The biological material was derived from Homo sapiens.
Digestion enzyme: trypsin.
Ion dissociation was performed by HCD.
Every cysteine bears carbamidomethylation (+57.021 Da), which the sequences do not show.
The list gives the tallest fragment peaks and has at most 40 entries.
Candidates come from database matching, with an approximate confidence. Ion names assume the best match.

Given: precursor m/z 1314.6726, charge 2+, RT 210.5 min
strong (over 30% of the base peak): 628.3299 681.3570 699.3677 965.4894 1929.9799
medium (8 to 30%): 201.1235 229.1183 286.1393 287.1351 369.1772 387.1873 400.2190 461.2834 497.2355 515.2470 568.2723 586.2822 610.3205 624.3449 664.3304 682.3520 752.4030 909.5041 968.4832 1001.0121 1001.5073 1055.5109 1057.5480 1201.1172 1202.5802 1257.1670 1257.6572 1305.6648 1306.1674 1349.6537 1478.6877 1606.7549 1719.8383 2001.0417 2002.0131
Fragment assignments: a2 201.1235 | b2 229.1183 | b3 286.1393 | internal GTQ 287.1351 | b4-H2O 369.1772 | b4 387.1873 | internal LGTQ 400.2190 | y4 461.2834 | b5-H2O 497.2355 | b5 515.2470 | b6-H2O 610.3205 | y5 624.3449 | b6 628.3299 | b7-H2O 681.3570 | b7 699.3677 | y6 752.4030 | b9 909.5041 | y16²⁺ 965.4894 | y8 968.4832 | y17²⁺ 1001.0121 | y17²⁺ 13C 1001.5073 | y9 1055.5109 | y18²⁺ 1057.5480 | y10 1202.5802 | y22²⁺ 1257.1670 | prec-H2O²⁺ 1305.6648 | prec-NH3²⁺ 1306.1674 | y11 1349.6537 | y12 1478.6877 | y13 1606.7549 | y14 1719.8383 | y16 1929.9799
Candidates:
#1 DLGTQLAPIIQEFFSSEQYRTGK, 99%
PTMs: none
Theoretical neutral mass: 2627.3231 Da